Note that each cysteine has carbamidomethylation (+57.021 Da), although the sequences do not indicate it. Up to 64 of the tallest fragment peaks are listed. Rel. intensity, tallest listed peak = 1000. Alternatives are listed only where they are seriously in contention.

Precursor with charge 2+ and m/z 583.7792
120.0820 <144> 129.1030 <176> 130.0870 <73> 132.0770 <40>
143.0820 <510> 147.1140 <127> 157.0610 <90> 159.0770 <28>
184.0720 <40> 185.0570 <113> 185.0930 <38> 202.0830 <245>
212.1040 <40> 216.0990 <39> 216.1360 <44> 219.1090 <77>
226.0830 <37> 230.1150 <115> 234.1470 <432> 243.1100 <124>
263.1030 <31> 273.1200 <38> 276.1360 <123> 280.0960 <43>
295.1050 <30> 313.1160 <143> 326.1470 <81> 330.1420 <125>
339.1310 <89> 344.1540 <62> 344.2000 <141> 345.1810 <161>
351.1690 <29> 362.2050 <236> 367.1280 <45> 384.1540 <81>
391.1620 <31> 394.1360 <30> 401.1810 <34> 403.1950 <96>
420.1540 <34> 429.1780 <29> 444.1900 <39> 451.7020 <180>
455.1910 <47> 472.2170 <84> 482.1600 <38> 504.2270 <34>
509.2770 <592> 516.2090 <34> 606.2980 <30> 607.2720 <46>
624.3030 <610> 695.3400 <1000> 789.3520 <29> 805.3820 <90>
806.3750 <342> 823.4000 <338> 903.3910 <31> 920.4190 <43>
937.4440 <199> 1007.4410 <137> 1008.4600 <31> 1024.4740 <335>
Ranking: {"AASNQADFQSK": "99%"}
Formula: C48H75N15O19; Precursor mass error: +6.4 ppm
Marked peaks: {"120.0820": "imm(F)", "129.1030": "y1-H2O", "130.0870": "y1-NH3", "143.0820": "b2", "147.1140": "y1", "159.0770": "internal-AS", "184.0720": "internal-SN-H2O", "202.0830": "internal-SN", "212.1040": "b3-H2O", "216.0990": "internal-QS", "216.1360": "y2-H2O", "230.1150": "b3", "234.1470": "y2", "243.1100": "internal-NQ", "263.1030": "internal-DF", "273.1200": "internal-ASN", "276.1360": "internal-FQ", "326.1470": "b4-H2O", "330.1420": "internal-SNQ", "344.1540": "b4", "344.2000": "y3-H2O", "345.1810": "y3-NH3", "362.2050": "y3", "391.1620": "internal-DFQ", "401.1810": "internal-ASNQ", "403.1950": "y7-H2O++", "429.1780": "internal-NQAD", "455.1910": "b5-NH3", "472.2170": "b5", "504.2270": "y9-NH3++", "509.2770": "y4", "606.2980": "y5-H2O", "607.2720": "y5-NH3", "624.3030": "y5", "695.3400": "y6", "805.3820": "y7-H2O", "806.3750": "y7-NH3", "823.4000": "y7", "920.4190": "y8-NH3", "937.4440": "y8", "1007.4410": "y9-NH3", "1024.4740": "y9"}

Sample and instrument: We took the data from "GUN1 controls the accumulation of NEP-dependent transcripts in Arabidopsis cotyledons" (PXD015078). Organism of origin: Arabidopsis thaliana. Experimental condition: strain: Col-0; genotype: wild type; material: seedlings (cotyledons); treatment: lincomycin; time: 6 days after sowing; extract: soluble protein fraction. enzyme=trypsin. MS used: Q Exactive.